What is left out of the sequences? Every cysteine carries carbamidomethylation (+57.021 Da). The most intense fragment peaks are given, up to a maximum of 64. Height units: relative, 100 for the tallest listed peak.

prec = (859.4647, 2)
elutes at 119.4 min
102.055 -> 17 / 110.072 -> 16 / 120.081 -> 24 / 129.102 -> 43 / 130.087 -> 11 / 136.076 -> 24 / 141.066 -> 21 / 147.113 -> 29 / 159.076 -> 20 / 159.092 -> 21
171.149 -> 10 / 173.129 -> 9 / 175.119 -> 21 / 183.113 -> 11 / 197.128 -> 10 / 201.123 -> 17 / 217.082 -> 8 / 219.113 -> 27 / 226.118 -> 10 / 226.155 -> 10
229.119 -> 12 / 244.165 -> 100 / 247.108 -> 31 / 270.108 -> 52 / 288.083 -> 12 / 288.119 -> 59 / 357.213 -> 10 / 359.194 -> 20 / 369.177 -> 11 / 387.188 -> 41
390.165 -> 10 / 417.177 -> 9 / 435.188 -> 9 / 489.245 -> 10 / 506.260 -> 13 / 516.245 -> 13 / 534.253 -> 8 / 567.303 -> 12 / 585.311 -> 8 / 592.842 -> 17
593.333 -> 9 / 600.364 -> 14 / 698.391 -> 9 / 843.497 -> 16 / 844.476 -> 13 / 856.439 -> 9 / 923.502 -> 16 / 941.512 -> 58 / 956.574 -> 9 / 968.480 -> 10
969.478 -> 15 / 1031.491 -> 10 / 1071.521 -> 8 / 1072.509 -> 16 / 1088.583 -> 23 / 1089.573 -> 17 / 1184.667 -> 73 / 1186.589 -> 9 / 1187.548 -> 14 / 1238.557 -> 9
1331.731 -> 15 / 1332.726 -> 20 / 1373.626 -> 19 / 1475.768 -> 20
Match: GTEVFPMLGSVLKDPK
Assignment confidence: high
Could also be: none in contention
Formula: C78H128N18O23S; Error: +1.6 ppm; Explained intensity: 56%; Bond coverage: 10 of 15; Order not shown by the fragments: G1-T2, P6-M7, G9-V11, L12-K13
Peak identities:
imm E	102.055
imm F	120.081
y1-H2O+	129.102
y1-NH3+	130.087
b2-H2O+	141.066
y1+	147.113
b2+	159.076
internal EV-CO	201.123
y2-H2O+	226.155
internal EV	229.119
y2+	244.165
b3-H2O+	270.108
b3+	288.119
internal LKD	357.213
y3+	359.194
b4-H2O+	369.177
b4+	387.188
a5+	506.260
b5-H2O+	516.245
b5+	534.253
y11++	592.842
y5+	600.364
y8+	843.497
y9+	956.574
y11+	1184.667
y12+	1331.731
y12+ M+1	1332.726

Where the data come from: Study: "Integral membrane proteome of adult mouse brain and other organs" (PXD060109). The origin of the sample is Mus musculus. Recorded for this sample: genotype: wild type; material: kidney; extract: integral membrane fraction (carbonate-extracted); time: adult. Digestion enzyme: trypsin.